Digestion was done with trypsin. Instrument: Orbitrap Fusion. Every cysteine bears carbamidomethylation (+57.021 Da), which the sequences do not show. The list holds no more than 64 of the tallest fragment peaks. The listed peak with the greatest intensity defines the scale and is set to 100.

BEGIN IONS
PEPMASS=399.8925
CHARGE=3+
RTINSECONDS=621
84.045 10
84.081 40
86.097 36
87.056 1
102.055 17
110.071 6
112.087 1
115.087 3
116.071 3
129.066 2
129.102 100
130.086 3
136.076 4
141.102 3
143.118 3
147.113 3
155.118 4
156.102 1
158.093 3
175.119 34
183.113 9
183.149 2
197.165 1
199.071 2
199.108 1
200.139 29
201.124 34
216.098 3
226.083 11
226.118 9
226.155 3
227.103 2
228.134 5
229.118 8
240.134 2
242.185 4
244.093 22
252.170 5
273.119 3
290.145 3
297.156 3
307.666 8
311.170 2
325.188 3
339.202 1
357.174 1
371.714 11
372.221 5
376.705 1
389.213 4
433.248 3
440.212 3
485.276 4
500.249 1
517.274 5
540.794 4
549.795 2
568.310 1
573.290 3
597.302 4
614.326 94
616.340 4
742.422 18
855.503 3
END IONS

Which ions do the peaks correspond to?
175.119  y_1 +R
290.145  y_2 +D
389.213  y_3 +V
517.274  y_4 +Q
614.326  y_5 +P
307.666  y_5++
742.422  y_6 +K
371.714  y_6++
855.503  y_7 +I
485.276  y_8++ +N
549.795  y_9++ +E
229.118  b_2 +VE
158.093  y_1-NH3
273.119  y_2-NH3
500.249  y_4-NH3
597.302  y_5-NH3
540.794  y_9-H2O++
201.124  a_2
200.139  internal-NI-CO
216.098  internal-EN-CO
226.083  internal-EN-H2O
226.118  internal-PQ
226.155  internal-KP
228.134  internal-NI
242.185  internal-IK
244.093  internal-EN
325.188  internal-PQV
357.174  internal-ENI
440.212  internal-PQVD
84.045  imm(E-H2O)
84.081  imm(K-NH3)
86.097  imm(L/I)
87.056  imm(N)
102.055  imm(E)
112.087  imm(R-NH3)

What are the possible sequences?
VENIKPQVDR
Match confidence: 0.99

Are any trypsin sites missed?
None were missed.

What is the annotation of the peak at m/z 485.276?
Ion: y_8++. m/z: 485.276. Corresponds to the last 8 residues (NIKPQVDR), charge 2+.

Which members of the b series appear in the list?
b2.

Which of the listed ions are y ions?
y1, y2, y3, y4, y5, y6, y7, y8 and y9.